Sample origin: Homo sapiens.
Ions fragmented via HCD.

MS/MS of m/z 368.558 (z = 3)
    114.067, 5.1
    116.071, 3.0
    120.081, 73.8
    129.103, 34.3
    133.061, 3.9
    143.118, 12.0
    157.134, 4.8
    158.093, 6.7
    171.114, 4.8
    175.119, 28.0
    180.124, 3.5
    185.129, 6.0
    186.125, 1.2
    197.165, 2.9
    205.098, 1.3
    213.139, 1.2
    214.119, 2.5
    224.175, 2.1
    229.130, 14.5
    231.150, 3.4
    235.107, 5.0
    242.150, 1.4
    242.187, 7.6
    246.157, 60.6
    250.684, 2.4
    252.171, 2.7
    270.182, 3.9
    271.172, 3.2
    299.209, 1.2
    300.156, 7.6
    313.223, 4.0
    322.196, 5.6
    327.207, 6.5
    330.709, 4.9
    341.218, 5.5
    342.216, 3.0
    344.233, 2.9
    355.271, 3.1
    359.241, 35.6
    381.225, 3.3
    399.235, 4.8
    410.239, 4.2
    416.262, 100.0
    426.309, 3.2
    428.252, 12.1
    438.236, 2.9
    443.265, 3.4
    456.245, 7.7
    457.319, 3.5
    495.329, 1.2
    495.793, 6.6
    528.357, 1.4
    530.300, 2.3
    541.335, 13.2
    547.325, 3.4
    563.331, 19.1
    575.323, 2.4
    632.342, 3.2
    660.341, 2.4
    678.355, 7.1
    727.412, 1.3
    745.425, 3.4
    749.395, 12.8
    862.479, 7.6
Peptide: IKLADFGLAR (prob. 0.45); else LKLADFGLAR (prob. 0.45); else LKIADFGLAR (prob. 0.10)
Observed mass: 1102.652 Da
Annotation (first sequence):
imm(F) 120.081
GL-CO internal 143.118
LA-CO internal 157.134
y1-NH3 158.093
GL internal 171.114
y1 175.119
y3++ 180.124
LA internal 185.129
FG internal 205.098
b2-H2O 224.175
y2-NH3 229.130
GLA internal 242.150
b2 242.187
y2 246.157
b5++ 271.172
LAD internal 300.156
KLA internal 313.223
y3-NH3 342.216
b3 355.271
y3 359.241
y4-NH3 399.235
y4 416.262
b4 426.309
KLAD internal 428.252
y9++ 495.793
b5 541.335
y5 563.331
y6-H2O 660.341
y6 678.355
b7-H2O 727.412
b7 745.425
y7 749.395
y8 862.479